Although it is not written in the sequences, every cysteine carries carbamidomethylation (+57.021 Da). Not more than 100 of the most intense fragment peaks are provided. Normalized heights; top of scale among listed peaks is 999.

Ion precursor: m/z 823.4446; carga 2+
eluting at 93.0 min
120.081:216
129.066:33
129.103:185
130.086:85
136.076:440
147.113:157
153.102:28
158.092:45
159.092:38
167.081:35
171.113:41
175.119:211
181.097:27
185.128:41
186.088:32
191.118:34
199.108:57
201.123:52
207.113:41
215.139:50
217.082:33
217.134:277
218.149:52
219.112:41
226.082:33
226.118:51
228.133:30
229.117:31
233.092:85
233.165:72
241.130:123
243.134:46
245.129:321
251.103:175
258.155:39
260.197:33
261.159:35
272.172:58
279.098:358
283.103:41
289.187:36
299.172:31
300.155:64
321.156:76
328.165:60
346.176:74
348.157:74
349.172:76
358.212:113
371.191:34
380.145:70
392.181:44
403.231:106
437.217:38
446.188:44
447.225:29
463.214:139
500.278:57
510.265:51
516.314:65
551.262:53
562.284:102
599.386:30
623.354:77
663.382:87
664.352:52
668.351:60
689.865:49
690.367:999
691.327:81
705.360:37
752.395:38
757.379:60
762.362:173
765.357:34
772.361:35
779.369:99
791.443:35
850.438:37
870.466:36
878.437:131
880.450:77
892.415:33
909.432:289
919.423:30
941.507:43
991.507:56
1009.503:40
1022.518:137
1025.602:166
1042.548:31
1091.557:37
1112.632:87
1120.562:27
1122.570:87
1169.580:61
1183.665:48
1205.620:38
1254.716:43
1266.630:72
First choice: YDIAASPSLETILPR, very strong
Monoisotopic mass: 1644.8723 Da
Mass error: +1.4 ppm
Bonds covered: 8 of 14
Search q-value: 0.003
Protein: Clustered mitochondria protein homolog (clu1, Q4WXV2)
Neutral mass: 1644.875 Da
Fragment ions:
* 136.076 = imm. Y
* 158.092 = y1-17
* 175.119 = y1
* 251.103 = a2
* 272.172 = y2
* 279.098 = b2
* 300.155 = DIA internal
* 371.191 = DIAA internal
* 392.181 = b3
* 463.214 = b4
* 599.386 = y5
* 1025.602 = y9
* 1112.632 = y10
* 1183.665 = y11
* 1254.716 = y12

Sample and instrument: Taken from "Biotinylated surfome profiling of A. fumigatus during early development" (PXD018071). The analysed material came from Aspergillus fumigatus CEA10. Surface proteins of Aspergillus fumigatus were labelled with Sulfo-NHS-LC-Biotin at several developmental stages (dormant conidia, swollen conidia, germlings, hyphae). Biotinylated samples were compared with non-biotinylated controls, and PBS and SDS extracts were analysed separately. The sample: strain: CEA10; extract: SDS buffer extract. Cleaved with trypsin. Instrument = Q Exactive HF.